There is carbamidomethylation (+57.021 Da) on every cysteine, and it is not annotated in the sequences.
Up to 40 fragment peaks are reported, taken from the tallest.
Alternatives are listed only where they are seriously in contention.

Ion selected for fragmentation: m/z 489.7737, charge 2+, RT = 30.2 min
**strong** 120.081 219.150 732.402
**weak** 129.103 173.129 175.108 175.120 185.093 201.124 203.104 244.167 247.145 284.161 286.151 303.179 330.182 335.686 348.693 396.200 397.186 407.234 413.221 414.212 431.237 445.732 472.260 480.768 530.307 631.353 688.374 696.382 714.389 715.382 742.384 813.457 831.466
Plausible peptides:
1) FVTTVQQR [confident]
Modifications: none
Molecular formula: C43H71N13O13
Calculated monoisotopic mass: 977.5294 Da
Precursor mass error: +3.5 ppm
Intensity explained: 89%
Source protein: Malate dehydrogenase, cytoplasmic (MDH1, P40925)
Protein positions: 223-230
Protein's organism: Homo sapiens
Stretches of unproven order: none
Fragment assignments:
732.40	y6
219.15	a2
120.08	immonium F
631.35	y5
530.31	y4
247.15	b2
431.24	y3
831.47	y7
175.12	y1
303.18	y2
414.21	y3-NH3
286.15	y2-NH3
201.12	internal VT
480.77	parent-H2O 2+
714.39	y6-H2O
185.09	internal TT-H2O
407.23	y7-H2O 2+
203.10	internal TT
175.11	internal TT-CO
330.18	b3-H2O
173.13	internal VT-CO
813.46	y7-H2O

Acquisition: Species of origin: Homo sapiens. Fragmentation method: HCD.